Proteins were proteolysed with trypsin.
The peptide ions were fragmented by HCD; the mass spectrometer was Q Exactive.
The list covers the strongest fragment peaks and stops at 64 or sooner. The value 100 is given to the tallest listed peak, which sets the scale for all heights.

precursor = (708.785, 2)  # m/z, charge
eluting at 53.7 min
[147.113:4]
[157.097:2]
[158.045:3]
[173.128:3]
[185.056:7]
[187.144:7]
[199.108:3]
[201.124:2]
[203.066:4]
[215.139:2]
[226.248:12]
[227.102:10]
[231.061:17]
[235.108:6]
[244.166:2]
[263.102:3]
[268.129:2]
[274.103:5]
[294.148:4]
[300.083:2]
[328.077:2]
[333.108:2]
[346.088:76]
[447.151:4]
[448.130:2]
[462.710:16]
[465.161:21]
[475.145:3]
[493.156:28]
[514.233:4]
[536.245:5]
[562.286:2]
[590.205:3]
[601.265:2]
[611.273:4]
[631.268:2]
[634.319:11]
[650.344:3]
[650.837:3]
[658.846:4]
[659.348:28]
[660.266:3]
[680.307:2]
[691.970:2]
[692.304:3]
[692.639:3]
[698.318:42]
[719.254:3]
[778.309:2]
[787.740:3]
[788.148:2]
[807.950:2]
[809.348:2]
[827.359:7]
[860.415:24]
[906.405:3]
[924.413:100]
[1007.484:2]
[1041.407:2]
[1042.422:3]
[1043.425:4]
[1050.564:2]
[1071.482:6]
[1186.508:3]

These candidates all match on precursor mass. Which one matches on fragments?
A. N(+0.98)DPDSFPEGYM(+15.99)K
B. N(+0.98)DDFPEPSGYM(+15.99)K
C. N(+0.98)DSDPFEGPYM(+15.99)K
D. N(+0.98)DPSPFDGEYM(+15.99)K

Answer: B, N(+0.98)DDFPEPSGYM(+15.99)K.

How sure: 0.99
Ions assigned:
m/z 924.413: y8
m/z 346.088: b3
m/z 698.318: y6
m/z 493.156: b4
m/z 860.415: y8-CH4SO
m/z 465.161: a4
m/z 231.061: b2
m/z 462.710: y8 2+
m/z 634.319: y6-CH4SO
m/z 227.102: internal-PE
m/z 827.359: y7
m/z 1071.482: y9
m/z 235.108: internal-DF-CO
m/z 536.245: y9 2+
m/z 147.113: y1
m/z 203.066: a2
m/z 514.233: y4
m/z 294.148: y2
m/z 719.254: b6
m/z 263.102: internal-DF
m/z 1186.508: y10
m/z 906.405: y8-H2O
m/z 199.108: internal-PE-CO
m/z 475.145: b4-H2O
m/z 590.205: b5
m/z 601.265: y5
m/z 631.268: internal-PEPSGY
m/z 809.348: y7-H2O
m/z 328.077: b3-H2O
m/z 680.307: y6-H2O
m/z 1007.484: y9-CH4SO